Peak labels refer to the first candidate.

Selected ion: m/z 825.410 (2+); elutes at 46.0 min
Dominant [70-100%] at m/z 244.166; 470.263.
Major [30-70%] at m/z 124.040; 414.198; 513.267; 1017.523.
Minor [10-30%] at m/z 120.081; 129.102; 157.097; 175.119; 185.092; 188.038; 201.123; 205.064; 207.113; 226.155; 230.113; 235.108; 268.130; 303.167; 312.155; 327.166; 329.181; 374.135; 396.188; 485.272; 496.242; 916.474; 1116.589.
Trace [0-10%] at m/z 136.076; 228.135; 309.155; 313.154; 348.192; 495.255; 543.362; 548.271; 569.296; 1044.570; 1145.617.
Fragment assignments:
| m/z | ion |
|---|---|
| 129.102 | y1-H2O |
| 136.076 | Imm-Y |
| 205.064 | b2 |
| 226.155 | y2-H2O |
| 244.166 | y2 |
| 470.263 | y4 |
| 569.296 | b6-CH4SO |
| 1017.523 | y9 |
| 1116.589 | y10 |
Candidate sequences:
#1 GM(ox)N(deam)TLVGYDLVPEPK [more likely than not]
Measured neutral mass: 1648.805 Da

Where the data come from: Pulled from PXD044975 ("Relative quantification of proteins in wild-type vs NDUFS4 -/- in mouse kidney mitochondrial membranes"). Species sampled: Mus musculus. Kidney mitochondrial membranes (20 µg) digested with trypsin in 0.5% deoxycholate for 48 h; deoxycholate removed by ethyl acetate extraction; nano C18 reverse-phase LC, 84 min gradient; Q Exactive Plus, HCD top-10 DDA, label-free. Proteolytic enzyme: trypsin. Fragmented using HCD.